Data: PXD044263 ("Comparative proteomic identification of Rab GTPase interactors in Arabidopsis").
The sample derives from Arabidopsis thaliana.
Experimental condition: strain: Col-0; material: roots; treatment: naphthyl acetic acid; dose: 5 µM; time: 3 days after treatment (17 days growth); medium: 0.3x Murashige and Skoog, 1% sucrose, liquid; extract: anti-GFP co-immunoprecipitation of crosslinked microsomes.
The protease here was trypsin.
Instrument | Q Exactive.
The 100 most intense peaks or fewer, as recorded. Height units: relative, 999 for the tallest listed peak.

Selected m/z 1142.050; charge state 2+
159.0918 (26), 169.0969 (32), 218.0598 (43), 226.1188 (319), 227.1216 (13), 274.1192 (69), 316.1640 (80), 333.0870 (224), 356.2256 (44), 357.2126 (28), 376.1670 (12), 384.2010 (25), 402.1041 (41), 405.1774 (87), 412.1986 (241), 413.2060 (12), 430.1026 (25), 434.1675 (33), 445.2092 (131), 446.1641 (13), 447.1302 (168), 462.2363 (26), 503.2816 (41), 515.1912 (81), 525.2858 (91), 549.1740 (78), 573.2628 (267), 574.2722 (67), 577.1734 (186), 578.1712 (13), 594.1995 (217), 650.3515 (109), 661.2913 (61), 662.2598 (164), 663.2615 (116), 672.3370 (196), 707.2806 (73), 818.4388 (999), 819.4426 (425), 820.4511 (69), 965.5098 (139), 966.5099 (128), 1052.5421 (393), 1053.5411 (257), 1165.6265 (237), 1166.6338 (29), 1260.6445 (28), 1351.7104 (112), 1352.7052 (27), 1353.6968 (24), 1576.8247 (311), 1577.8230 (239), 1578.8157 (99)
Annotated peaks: W immonium at 159.09, int PA at 169.10, int C(+57.02)G at 218.06, int PQ at 226.12, int PQ isotope at 227.12, b2 at 274.12, int FPA at 316.16, int C(+57.02)GD at 333.09, y3-NH3 at 357.21, int FEQ at 405.18, int PQW at 412.20, int PQW isotope at 413.21, int GDNF at 434.17, int PAFE at 445.21, b4 at 446.16, int C(+57.02)GDN at 447.13, y4 at 503.28, int PQWI at 525.29, int PAFEQ at 573.26, y5 at 650.35, int PAFEQV at 672.34, b6 at 707.28, y7 at 818.44, y7 isotope at 819.44, y7 2nd isotope at 820.45, y8 at 965.51, y8 isotope at 966.51, y9 at 1052.54, y9 isotope at 1053.54, y10 at 1165.63, y10 isotope at 1166.63, y11 at 1351.71, y11 isotope at 1352.71, y11 2nd isotope at 1353.70, y13 at 1576.82, y13 isotope at 1577.82, y13 2nd isotope at 1578.82
Peptide call: IC(+57.02)GDNFPQWISFPAFEQVK [99%]
Calculated monoisotopic mass: 2282.0830 Da; Intensity explained: 83%; Cleavages seen: 10 of 18; Neutral mass: 2282.085 Da; Residues the ladder does not order: I1-C2, G3-D4, N5-F6, P7-Q8, P13-A14, E16-K19